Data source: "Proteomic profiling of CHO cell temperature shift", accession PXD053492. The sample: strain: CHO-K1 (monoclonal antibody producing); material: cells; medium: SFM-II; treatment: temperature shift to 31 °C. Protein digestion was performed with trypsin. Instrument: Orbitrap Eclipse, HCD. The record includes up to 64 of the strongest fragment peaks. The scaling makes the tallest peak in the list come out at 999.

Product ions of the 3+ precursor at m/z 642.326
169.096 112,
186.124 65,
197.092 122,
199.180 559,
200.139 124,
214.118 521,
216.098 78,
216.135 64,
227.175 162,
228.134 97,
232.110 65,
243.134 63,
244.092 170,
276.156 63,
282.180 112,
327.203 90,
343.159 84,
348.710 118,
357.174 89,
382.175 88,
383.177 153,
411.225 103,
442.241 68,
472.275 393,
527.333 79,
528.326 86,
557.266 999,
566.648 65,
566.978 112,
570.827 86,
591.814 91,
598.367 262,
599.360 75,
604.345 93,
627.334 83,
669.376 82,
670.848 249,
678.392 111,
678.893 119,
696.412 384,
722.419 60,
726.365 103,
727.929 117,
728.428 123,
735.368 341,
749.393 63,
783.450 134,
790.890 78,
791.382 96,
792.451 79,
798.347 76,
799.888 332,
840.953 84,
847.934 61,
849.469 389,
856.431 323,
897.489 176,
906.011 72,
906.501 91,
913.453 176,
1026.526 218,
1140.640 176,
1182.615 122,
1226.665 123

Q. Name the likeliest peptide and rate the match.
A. VNLEESAGVENSPAGARPK, 0.99

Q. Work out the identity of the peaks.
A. 214.118: b2, 696.412: y7, 735.368: y15 2+, 799.888: y16 2+, 856.431: y17 2+, 670.848: y14 2+, 1026.526: y10, 897.489: y9, 913.453: y18 2+, 783.450: y8, 197.092: b2-NH3, 1182.615: y12, 348.710: y7 2+, 726.365: y15-H2O 2+, 228.134: AGV internal, 791.382: y16-NH3 2+, 591.814: y12 2+, 327.203: b3, 357.174: NLE internal, 528.326: y5, 343.159: VEN internal, 627.334: y13 2+, 216.098: SAG internal, 790.890: y16-H2O 2+, 599.360: y6, 186.124: a2